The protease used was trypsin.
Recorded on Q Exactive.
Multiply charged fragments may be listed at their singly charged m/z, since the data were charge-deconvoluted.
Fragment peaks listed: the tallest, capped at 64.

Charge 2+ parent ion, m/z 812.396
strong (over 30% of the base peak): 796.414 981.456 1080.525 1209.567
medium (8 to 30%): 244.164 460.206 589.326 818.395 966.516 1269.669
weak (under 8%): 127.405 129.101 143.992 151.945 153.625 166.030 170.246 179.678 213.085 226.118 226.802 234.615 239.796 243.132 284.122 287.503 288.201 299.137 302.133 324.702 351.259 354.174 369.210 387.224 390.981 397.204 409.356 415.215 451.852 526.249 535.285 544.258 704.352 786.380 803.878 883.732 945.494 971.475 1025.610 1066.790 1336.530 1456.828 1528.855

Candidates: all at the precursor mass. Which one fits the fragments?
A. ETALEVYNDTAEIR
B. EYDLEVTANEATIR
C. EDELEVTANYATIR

Candidate A. Matching the b and y ions to the spectrum gives 10 for A, 2 for B and 1 for C.

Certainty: 99%
Ions assigned: 213.09: b2-H2O, 243.13: int(LE), 284.12: b3-H2O, 288.20: y2, 302.13: b3, 387.22: a4, 397.20: b4-H2O, 415.22: b4, 526.25: b5-H2O, 544.26: b5, 589.33: y5, 704.35: y6, 803.88: p-NH3²⁺, 818.40: y7, 981.46: y8, 1080.53: y9, 1209.57: y10